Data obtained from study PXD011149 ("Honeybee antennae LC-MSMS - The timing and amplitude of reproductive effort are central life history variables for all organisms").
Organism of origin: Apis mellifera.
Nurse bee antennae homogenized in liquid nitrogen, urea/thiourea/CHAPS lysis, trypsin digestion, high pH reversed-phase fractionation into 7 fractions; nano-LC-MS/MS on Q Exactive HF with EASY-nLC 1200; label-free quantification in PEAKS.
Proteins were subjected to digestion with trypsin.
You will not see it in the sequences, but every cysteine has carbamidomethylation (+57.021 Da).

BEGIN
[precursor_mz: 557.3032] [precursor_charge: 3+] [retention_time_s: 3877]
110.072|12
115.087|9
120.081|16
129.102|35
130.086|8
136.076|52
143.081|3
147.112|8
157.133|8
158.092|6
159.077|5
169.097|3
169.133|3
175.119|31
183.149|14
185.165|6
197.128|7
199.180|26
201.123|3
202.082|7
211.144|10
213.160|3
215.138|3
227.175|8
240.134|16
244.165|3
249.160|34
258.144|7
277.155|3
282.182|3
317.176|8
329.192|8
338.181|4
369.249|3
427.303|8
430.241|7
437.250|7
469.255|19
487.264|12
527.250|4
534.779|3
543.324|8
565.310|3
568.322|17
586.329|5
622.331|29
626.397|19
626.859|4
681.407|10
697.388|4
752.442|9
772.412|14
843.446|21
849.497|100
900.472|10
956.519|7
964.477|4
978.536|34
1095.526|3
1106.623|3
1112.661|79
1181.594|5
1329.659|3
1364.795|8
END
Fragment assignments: 849.497 y7, 136.076 Y immonium, 249.160 a2, 978.536 y8, 175.119 y1, 469.255 y3, 568.322 y4, 120.081 F immonium, 240.134 EK-H2O internal, 681.407 y5, 752.442 y6, 258.144 EK internal, 158.092 y1-NH3, 185.165 LV-CO internal, 159.077 SA internal, 282.182 PAL internal, 1106.623 y9, 277.155 b2, 169.097 PA internal, 213.160 LV internal
Peptide call: LYSAEKEPALVFFR (near certain, 99%)
PTMs: none | Elemental formula: C80H120N18O21 | Backbone bonds with an ion: 9 of 13 | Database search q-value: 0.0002 | Observed mass: 1668.888 Da | Residues whose order the peaks leave open: L1-Y2, S3-E5